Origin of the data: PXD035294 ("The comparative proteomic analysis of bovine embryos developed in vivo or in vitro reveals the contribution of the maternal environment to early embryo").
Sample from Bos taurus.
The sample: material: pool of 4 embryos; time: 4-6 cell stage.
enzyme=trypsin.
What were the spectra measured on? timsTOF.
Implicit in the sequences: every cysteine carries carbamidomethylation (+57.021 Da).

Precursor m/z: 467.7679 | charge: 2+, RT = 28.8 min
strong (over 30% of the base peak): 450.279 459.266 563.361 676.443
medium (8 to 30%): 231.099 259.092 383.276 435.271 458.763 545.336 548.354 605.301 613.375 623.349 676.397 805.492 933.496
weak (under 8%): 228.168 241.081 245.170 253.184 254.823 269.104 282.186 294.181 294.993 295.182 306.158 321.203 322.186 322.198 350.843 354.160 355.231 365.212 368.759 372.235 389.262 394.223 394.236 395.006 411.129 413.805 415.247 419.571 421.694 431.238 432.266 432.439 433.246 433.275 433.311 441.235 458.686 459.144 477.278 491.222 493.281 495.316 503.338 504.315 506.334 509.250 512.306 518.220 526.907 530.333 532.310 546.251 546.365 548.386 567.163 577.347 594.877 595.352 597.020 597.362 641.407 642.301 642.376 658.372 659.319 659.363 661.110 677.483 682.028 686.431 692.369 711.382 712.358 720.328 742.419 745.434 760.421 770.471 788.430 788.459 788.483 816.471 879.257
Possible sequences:
1. EELIRFK (prob. 0.99)
PTMs: none; Elemental formula: C43H71N11O12; Calculated mass: 933.5284 Da; Mass error: -7.6 ppm; Matched intensity: 50%; Bond coverage: 6 of 6; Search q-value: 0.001; Protein: NLR family pyrin domain containing 14 (NLRP14, A0A3Q1LRH3); Position in protein: 25-31; Order not shown by the fragments: none
Identified fragments: {"y2": 294.181, "y3": 450.279, "y4": 563.361, "y4 2+": 282.186, "y5": 676.443, "y6": 805.492, "b2": 259.092, "b6": 788.430, "y6-NH3": 788.459, "b2-H2O": 241.081, "b3-H2O": 354.160, "b5-H2O": 623.349, "a2": 231.099, "precursor-H2O 2+": 458.763, "precursor-NH3 2+": 459.266, "internal LIR": 383.276}